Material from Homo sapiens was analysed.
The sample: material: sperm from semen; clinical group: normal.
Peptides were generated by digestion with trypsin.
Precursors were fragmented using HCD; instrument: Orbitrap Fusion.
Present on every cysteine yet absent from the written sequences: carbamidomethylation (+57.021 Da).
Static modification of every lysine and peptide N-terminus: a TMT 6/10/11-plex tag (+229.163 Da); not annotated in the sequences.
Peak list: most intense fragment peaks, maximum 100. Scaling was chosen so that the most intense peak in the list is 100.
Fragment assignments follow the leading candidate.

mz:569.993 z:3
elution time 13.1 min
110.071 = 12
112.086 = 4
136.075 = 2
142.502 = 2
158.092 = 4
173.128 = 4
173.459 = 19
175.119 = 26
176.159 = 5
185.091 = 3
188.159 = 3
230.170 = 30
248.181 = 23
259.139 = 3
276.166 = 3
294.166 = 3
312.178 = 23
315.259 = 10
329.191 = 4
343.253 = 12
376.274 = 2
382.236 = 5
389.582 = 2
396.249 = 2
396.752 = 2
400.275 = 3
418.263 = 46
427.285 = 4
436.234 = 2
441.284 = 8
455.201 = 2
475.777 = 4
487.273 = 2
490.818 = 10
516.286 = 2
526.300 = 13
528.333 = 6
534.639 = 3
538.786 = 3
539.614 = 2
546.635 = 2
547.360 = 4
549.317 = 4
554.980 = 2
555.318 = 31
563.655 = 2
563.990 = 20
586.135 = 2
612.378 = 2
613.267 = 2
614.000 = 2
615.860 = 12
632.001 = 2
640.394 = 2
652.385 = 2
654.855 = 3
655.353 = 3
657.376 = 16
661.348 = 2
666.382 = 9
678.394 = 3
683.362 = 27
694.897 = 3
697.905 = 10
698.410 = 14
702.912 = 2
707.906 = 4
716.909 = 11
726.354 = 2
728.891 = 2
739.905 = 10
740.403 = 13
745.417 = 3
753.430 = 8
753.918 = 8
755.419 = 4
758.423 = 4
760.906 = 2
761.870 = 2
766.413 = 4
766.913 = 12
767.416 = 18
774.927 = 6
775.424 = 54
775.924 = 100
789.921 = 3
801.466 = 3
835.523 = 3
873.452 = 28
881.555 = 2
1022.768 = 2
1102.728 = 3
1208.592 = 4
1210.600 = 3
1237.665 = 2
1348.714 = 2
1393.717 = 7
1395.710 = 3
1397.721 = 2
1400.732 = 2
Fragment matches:
175.12 → y1
276.17 → y2
835.52 → y5
418.26 → y5^2
475.78 → y6^2
526.30 → y7^2
654.86 → y9^2
683.36 → y10^2
343.25 → b1
400.28 → b2
528.33 → b3
657.38 → b4
758.42 → b5
873.45 → b6
615.86 → b7^2
666.38 → b8^2
716.91 → b9^2
158.09 → y1-NH3
259.14 → y2-NH3
707.91 → b9-H2O^2
315.26 → a1
563.99 → parent-H2O^3
112.09 → immonium R-NH3
230.17 → cleaved tag
655.35 → y9^2 isotope
Sequence: IGQETDKTTTR (0.99)
Mods: only the fixed ones
Formula: C66[13C]8H128N18[15N]2O25
Calculated monoisotopic mass: 1706.9569 Da
Matched intensity: 36%
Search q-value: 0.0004
Neutral mass: 1706.957 Da
Order not shown by the fragments: none